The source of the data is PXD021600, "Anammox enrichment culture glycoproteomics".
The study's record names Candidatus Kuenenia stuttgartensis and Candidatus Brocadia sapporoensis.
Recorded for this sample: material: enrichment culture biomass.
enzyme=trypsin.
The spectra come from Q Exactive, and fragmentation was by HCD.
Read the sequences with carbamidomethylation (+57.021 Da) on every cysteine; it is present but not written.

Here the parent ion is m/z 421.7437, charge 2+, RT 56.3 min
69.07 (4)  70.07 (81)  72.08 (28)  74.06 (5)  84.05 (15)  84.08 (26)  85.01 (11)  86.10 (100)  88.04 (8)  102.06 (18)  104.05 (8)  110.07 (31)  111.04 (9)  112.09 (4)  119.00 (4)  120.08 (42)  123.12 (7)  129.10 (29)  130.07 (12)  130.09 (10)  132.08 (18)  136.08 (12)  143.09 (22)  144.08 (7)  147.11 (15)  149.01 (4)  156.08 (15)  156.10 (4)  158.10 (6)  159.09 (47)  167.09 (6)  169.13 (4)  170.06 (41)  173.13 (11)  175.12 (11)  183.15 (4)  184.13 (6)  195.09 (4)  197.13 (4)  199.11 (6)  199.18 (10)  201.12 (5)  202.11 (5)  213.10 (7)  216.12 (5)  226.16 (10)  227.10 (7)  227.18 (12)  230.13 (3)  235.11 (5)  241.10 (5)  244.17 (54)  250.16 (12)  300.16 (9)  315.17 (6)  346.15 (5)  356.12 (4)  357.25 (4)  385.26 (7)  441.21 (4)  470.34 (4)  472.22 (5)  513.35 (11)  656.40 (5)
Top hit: WADILPK - confident
Mods: none | Elemental formula: C41H63N9O10 | Calculated mass: 841.4698 Da | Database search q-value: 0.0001 | Protein: Hypothetical (Triheme) protein (KsCSTR_28140, Q1Q0T9) | Position in protein: 218-224 | Protein's organism: Kuenenia stuttgartiensis | Observed mass: 841.473 Da
Fragment assignments:
- 147.11: y1
- 244.17: y2
- 357.25: y3
- 470.34: y4
- 656.40: y6
- 129.10: y1-H2O
- 130.09: y1-NH3
- 226.16: y2-H2O
- 230.13: a2
- 300.16: int ADI
- 70.07: imm(P)
- 84.08: imm(K-NH3)
- 86.10: imm(L/I)
- 88.04: imm(D)
- 159.09: imm(W)